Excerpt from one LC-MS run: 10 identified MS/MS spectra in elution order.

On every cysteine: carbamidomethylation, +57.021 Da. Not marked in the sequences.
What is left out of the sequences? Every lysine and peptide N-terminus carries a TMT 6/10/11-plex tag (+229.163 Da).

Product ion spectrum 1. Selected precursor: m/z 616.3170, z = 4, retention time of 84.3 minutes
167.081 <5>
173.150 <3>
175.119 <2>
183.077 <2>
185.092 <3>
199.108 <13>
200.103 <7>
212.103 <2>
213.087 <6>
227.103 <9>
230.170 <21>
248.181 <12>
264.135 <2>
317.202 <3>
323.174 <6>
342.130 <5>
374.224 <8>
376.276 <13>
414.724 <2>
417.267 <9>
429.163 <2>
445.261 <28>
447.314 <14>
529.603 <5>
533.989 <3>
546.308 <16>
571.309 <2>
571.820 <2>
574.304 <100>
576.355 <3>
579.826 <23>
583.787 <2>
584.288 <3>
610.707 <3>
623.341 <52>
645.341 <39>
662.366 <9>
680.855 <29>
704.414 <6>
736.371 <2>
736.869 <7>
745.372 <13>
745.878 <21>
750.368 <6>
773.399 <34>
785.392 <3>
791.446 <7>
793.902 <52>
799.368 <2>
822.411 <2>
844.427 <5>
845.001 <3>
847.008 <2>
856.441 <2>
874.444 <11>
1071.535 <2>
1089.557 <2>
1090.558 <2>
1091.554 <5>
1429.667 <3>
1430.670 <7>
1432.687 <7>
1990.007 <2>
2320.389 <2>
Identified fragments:
y1 +K	376.28
y2 +A	447.31
y3 +E	576.36
y5 +GA	704.41
y6 +S	791.45
y9(2+) +PNR	579.83
y10(2+) +S	623.34
y11(2+) +D	680.86
y12(2+) +E	745.37
y13(2+) +P	793.90
y13(3+)	529.60
y14(2+) +T	844.43
b1 +S	317.20
b2 +G	374.22
b3 +A	445.26
b4 +E	574.30
b5 +A	645.34
b6 +Q	773.40
b7 +T	874.44
y9-17(2+)	571.31
y12-18(2+)	736.37
y12-17(2+)	736.87
y13-17(2+)	785.39
b7-18	856.44
a3	417.27
a4	546.31
internal SP-18	167.08
internal SP	185.09
internal TP	199.11
internal AQ	200.10
internal PN	212.10
internal PE	227.10
internal PED	342.13
internal PEDS	429.16
intact tag	230.17
y12(2+) M+1	745.88
First choice: SGAEAQTPEDSPNRSGAEAK as its M+2 isotope (confidence 0.99)
Modified residues: only the fixed ones
Bond coverage: 16 of 19
Species: Homo sapiens

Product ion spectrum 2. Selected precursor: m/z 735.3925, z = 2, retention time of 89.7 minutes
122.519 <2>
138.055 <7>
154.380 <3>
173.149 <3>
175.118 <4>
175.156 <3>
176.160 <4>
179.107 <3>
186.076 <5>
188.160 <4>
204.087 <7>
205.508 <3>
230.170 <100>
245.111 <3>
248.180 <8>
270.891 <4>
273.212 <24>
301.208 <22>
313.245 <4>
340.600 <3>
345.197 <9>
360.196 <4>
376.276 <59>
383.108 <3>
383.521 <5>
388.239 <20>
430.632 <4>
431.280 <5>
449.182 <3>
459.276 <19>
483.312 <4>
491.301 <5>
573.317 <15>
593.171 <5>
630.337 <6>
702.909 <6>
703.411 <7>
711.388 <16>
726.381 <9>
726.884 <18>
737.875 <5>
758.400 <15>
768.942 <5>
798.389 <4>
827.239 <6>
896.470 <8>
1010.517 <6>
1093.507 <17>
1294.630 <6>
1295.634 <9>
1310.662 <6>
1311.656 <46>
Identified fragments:
y1 +K	376.28
y2 +D	491.30
y4 +GY	711.39
y6 +GQ	896.47
y7 +N	1010.52
b1 +A	301.21
b2 +S	388.24
b3 +A	459.28
b4 +N	573.32
b5 +G	630.34
b6 +Q	758.40
b9 +GYD	1093.51
b7-17	798.39
a1	273.21
a3	431.28
precursor-17(2+)	726.38
intact tag	230.17
precursor-17(2+) M+1	726.88
First choice: ASANGQGYDK as its M+1 isotope (confidence 0.99)
Modified residues: only the fixed ones
Bond coverage: 8 of 9
Species: Homo sapiens

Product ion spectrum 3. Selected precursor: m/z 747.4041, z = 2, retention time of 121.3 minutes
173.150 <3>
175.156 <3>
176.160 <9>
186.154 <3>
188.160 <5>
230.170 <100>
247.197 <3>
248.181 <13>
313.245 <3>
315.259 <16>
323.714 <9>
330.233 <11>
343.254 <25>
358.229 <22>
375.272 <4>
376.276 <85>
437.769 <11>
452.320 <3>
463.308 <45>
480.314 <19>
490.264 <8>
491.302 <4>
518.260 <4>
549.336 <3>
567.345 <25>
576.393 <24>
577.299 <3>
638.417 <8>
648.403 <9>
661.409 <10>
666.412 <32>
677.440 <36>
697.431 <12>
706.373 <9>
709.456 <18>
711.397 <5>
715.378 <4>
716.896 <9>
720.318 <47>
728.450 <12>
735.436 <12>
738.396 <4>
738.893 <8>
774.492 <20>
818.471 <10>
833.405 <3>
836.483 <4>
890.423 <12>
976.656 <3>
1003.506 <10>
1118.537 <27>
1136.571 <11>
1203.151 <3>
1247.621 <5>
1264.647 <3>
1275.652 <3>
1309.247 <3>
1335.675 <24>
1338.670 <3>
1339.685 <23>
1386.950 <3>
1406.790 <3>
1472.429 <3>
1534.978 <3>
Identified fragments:
y1 +K	376.28
y2 +D	491.30
y4 +GL	661.41
y5 +L	774.49
y8 +CSD	1136.57
b1 +Q	358.23
b2 +C	518.26
b4 +SD	720.32
b5 +L	833.41
b6 +G	890.42
b7 +L	1003.51
b8 +D	1118.54
a1	330.23
a2	490.26
a3	577.30
precursor-18(2+)	738.40
precursor-17(2+)	738.89
intact tag	230.17
First choice: QCSDLGLDK (confidence 0.99)
Modified residues: only the fixed ones
Bond coverage: 7 of 8
Species: Homo sapiens

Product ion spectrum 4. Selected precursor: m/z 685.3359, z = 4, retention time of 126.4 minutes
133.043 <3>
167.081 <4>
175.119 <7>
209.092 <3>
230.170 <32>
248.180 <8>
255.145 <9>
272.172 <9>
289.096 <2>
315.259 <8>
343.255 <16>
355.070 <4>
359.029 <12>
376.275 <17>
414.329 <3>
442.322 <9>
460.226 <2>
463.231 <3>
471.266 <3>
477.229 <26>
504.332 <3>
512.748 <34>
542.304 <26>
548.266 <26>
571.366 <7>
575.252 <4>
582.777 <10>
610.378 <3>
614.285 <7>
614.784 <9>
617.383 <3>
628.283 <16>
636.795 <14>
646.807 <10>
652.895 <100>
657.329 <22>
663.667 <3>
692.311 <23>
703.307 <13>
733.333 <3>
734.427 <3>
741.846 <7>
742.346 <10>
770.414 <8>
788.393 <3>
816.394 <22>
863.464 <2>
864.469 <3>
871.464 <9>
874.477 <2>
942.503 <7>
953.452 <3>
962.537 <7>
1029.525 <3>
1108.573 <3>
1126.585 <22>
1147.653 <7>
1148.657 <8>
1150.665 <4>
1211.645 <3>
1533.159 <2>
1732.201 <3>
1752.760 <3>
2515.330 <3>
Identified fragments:
y1 +R	175.12
y2 +P	272.17
y4 +AQ	471.27
y5 +A	542.30
y6 +D	657.33
y7 +L	770.41
y8 +T	871.46
y9 +A	942.50
y10 +S	1029.53
y11 +P	1126.59
b2 +DD	460.23
b3 +D	575.25
b5 +GA	703.31
b6 +L	816.39
b7 +H	953.45
b7(2+)	477.23
b8(2+) +A	512.75
b9(2+) +A	548.27
b10(2+) +C	628.28
b11(2+) +Q	692.31
b12(2+) +V	741.85
y2-17	255.15
y11-18	1108.57
b12-17(2+)	733.33
a6	788.39
internal CQ	289.10
C(cam) immonium	133.04
intact tag	230.17
b12(2+) M+1	742.35
First choice: DDDGALHAACQVQPSATLDAAQPR as its M+2 isotope (confidence 0.98)
Modified residues: only the fixed ones
Bond coverage: 20 of 23
Species: Homo sapiens

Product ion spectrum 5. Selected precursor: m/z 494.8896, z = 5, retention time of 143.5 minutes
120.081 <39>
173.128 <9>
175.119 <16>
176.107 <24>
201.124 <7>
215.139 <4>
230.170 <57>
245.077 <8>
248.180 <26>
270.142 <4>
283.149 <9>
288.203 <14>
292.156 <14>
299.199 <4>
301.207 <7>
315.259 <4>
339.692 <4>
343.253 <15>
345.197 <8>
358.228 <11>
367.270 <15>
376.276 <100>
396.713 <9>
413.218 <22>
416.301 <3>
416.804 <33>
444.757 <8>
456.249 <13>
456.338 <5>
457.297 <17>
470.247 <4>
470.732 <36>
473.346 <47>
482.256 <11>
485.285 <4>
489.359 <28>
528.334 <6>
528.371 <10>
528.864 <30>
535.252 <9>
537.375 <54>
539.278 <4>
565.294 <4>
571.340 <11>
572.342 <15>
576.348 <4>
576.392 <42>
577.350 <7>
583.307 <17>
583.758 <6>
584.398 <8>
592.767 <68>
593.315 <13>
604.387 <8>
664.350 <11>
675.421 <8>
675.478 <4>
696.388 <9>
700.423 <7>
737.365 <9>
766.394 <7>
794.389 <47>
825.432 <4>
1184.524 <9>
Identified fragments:
y1 +K	376.28
y2(2+) +K	367.27
y3(2+) +V	416.80
y4(2+) +I	473.35
y5(2+) +Q	537.38
b1 +D	345.20
b2 +H	482.26
b3 +T	583.31
b3(2+)	292.16
b4 +L	696.39
b5 +E	825.43
b5(2+)	413.22
b6(2+) +D	470.73
b7(2+) +E	535.25
b8 +D	1184.52
b8(2+)	592.77
y5-17(2+)	528.86
b3-18	565.29
b3-18(2+)	283.15
b4-18(2+)	339.69
b8-18(2+)	583.76
internal TL	215.14
internal ED	245.08
intact tag	230.17
First choice: DHTLEDEDVIQIVKK as its M+1 isotope (confidence 0.99)
Modified residues: only the fixed ones
Bond coverage: 13 of 14
Species: Homo sapiens

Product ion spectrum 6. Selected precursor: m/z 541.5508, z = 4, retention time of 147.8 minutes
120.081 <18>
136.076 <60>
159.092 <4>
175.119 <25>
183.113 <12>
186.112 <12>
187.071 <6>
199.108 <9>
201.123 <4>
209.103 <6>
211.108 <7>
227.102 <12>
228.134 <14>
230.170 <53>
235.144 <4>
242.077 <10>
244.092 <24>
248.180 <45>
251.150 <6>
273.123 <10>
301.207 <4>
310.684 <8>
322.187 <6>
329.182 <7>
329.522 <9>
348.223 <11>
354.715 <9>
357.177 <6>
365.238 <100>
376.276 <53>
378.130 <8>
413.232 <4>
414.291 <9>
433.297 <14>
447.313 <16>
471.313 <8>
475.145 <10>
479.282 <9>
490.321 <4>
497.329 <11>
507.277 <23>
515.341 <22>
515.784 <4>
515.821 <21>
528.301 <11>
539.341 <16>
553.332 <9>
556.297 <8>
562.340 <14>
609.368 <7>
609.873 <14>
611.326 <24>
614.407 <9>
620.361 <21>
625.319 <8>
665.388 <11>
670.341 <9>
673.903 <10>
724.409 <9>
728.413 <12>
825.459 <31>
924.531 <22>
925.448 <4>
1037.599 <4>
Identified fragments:
y1 +R	175.12
y5	611.33
y6 +I	724.41
y7 +T	825.46
y7(2+)	413.23
y8 +V	924.53
b3 +LNY	620.36
y2-17	273.12
internal GGE	244.09
internal IAH	322.19
internal GGEI	357.18
Y immonium	136.08
intact tag	230.17
First choice: LNYYVGGEIVTIAHLDR as its M+1 isotope (confidence 0.90)
Modified residues: only the fixed ones
Bond coverage: 6 of 16
Species: Homo sapiens

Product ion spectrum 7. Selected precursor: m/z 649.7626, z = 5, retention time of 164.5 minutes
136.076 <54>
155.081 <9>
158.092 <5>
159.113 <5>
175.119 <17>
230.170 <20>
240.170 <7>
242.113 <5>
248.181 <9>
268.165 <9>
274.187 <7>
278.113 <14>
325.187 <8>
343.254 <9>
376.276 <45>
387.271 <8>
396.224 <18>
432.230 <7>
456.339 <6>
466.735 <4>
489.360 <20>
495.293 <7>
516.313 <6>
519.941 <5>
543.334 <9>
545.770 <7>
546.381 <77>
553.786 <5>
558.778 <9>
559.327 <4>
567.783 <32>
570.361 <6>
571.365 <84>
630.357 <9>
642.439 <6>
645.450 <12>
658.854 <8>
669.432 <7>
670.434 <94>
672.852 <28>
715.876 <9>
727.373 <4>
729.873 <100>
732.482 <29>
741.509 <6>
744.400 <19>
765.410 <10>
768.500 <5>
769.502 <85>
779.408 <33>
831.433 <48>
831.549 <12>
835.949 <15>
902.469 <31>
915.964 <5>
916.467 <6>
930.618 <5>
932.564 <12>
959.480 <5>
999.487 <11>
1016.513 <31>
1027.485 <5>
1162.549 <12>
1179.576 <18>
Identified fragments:
y1 +K	376.28
y2 +I	489.36
y3 +G	546.38
y4 +V	645.45
y5 +S	732.48
y6 +V	831.55
y7 +V	930.62
b2 +SD	432.23
b6(2+)	466.74
b8(2+) +TT	567.78
b10(2+) +PL	672.85
b11(2+) +N	729.87
b12(2+) +V	779.41
b13(2+) +L	835.95
b14(2+) +C	915.96
b15(2+) +S	959.48
b8-18(2+)	558.78
b16-17(2+)	999.49
internal SPG	242.11
internal PGI	268.17
internal PLN	325.19
internal PGIQ	396.22
internal PGIQV	495.29
intact tag	230.17
b14(2+) M+1	916.47
First choice: SDTQRDTTPLNVLCSPGIQVVSVGIK as its M+2 isotope (confidence 0.98)
Modified residues: only the fixed ones
Bond coverage: 16 of 25
Species: Homo sapiens

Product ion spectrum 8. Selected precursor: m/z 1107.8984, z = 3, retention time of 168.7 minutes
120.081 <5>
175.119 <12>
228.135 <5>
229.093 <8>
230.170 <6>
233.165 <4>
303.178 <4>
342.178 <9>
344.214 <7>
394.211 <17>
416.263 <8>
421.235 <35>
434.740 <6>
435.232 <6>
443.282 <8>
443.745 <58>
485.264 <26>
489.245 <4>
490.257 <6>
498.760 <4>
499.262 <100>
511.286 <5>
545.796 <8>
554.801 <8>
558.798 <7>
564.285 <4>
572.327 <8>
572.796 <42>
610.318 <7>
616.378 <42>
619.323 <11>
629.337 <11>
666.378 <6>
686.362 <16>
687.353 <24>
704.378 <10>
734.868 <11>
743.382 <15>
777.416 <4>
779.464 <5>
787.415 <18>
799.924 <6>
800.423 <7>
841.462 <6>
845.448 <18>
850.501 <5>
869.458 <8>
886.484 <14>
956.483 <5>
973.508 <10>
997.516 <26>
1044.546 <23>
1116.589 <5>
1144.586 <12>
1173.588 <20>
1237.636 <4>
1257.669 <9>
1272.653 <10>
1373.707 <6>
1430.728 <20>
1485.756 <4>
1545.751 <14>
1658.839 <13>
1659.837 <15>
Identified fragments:
y1 +R	175.12
y2 +Q	303.18
y3 +L	416.26
y5 +SI	616.38
y8 +GGD	845.45
y9 +Q	973.51
y10 +A	1044.55
y11 +E	1173.59
y12 +V	1272.65
y13 +T	1373.71
y14 +G	1430.73
y15 +D	1545.75
y16 +L	1658.84
b1 +N	344.21
b2 +V	443.28
b3 +E	572.33
b4 +D	687.35
y9-17	956.48
b6-64	869.46
b7-64	997.52
b8-64	1144.59
b9-64	1257.67
b11-64	1485.76
internal INN	342.18
internal FINN	489.25
F immonium	120.08
intact tag	230.17
y16 M+1	1659.84
First choice: NVEDM[Oxidation]VQFINNILDGTVEAQGGDSILQR as its M+1 isotope (confidence 0.95)
Modified residues: oxidation on M5
Bond coverage: 17 of 27
Species: Homo sapiens

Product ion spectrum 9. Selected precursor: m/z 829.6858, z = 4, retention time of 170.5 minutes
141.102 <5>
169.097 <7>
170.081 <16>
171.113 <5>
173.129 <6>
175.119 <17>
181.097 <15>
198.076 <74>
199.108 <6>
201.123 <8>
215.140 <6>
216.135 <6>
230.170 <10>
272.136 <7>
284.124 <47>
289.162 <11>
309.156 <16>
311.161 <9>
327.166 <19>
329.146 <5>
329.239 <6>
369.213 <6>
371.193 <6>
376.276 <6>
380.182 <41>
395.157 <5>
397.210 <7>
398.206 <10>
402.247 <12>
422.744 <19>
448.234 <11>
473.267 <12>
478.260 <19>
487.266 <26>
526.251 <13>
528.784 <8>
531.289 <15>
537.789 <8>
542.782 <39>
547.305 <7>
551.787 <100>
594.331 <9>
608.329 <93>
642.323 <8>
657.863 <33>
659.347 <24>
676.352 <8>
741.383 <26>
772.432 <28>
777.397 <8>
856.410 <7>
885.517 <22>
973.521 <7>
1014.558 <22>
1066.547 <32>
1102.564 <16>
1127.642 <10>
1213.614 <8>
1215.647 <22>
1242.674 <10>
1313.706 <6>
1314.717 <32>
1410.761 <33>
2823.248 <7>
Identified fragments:
y1 +R	175.12
y2 +N	289.16
y3 +L	402.25
y4 +E	531.29
y5 +Q	659.35
y6 +L	772.43
y7 +L	885.52
y8 +E	1014.56
y9 +L	1127.64
y10 +D	1242.67
y11 +A	1313.71
y12 +P	1410.76
b1 +V	329.24
b4 +MSE	676.35
y2-17	272.14
y5-17	642.32
b7-64	973.52
b8-64	1102.56
b9-64	1215.65
b10-64	1314.72
internal PAD	284.12
internal PTQ-18	309.16
internal PTQ	327.17
internal QAE	329.15
internal LQE	371.19
internal PADL	397.21
internal PTQA	398.21
internal PADLE	526.25
intact tag	230.17
First choice: VMSEM[Oxidation]LTELVPTQAEPADLELLQELNR as its M+1 isotope (confidence 0.95)
Modified residues: oxidation on M5
Bond coverage: 14 of 26
Species: Homo sapiens

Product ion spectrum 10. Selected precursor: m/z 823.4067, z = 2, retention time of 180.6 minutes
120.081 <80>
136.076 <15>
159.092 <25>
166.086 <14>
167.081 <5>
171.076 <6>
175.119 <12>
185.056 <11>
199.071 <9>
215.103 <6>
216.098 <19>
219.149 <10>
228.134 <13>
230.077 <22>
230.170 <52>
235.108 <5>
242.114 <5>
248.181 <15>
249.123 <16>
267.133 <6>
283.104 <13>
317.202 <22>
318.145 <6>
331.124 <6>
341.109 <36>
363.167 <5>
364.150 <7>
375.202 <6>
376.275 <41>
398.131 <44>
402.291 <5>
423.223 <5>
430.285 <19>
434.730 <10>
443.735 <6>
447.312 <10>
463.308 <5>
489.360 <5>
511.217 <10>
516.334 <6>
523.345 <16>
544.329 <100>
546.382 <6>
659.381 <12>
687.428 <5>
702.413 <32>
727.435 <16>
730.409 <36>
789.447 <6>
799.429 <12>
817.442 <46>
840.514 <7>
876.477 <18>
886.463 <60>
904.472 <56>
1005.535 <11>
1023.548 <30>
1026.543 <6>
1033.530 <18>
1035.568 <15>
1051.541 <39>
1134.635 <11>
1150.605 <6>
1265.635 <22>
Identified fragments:
y1 +F	166.09
y2 +T	267.13
b1 +S	317.20
b2 +L	430.29
b3 +N	544.33
b4 +W	730.41
b5 +S	817.44
b6 +S	904.47
b7 +F	1051.54
b8 +V	1150.61
b9 +D	1265.64
y2-18	249.12
y3-18	363.17
y3-17	364.15
b5-18	799.43
b6-18	886.46
b7-18	1033.53
a2	402.29
a3	516.33
a4	702.41
a5	789.45
a6	876.48
a7	1023.55
internal VD	215.10
internal NT	216.10
internal LN	228.13
internal DN	230.08
internal SF	235.11
internal DNT	331.12
F immonium	120.08
W immonium	159.09
intact tag	230.17
First choice: SLNWSSFVDNTF (confidence 0.99)
Modified residues: only the fixed ones
Bond coverage: 11 of 11
Species: Homo sapiens

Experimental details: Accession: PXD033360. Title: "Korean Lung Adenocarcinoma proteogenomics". The origin of the sample is Homo sapiens. Digest: trypsin. For these measurements the instrument was Q Exactive and fragmentation was done by HCD.